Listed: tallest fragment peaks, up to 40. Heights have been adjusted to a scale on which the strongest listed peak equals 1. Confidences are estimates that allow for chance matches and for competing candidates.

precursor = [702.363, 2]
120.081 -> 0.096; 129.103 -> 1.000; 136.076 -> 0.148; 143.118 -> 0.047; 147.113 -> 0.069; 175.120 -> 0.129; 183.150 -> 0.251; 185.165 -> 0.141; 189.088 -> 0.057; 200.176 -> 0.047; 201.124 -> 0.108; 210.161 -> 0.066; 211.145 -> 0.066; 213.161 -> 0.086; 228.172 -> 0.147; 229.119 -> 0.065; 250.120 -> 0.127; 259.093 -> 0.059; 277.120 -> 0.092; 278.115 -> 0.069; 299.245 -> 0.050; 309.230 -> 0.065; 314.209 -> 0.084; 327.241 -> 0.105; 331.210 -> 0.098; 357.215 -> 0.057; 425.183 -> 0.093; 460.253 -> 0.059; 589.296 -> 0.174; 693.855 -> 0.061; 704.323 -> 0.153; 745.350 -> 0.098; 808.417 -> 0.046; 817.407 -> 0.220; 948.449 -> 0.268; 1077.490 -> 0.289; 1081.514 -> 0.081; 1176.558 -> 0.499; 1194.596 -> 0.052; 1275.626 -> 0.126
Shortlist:
- KVVEMLDEEGVR (confident)
Elemental formula: C59H102N16O21S; Intensity explained: 51%; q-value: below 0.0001; Residues the ladder does not order: G10-V11
Fragment matches: y1 175.120, a2 200.176, internal VE-CO 201.124, b2-H2O 210.161, b2-NH3 211.145, b2 228.172, internal VE 229.119, internal EE 259.093, a3 299.245, b3-H2O 309.230, b3 327.241, y3 331.210, y4 460.253, y5 589.296, prec-NH3++ 693.855, y6 704.323, y7 817.407, y8 948.449, y9 1077.490, y10 1176.558, y11 1275.626

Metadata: The sample: organism: mouse cecal microbiota; treatment: 100% U-13C glucose labelling; medium: deoxygenated M9 medium with 0.3 g/L sodium thioglycolate; setting: anaerobic incubation. Enzyme: trypsin. Setup: Orbitrap Fusion Lumos, HCD.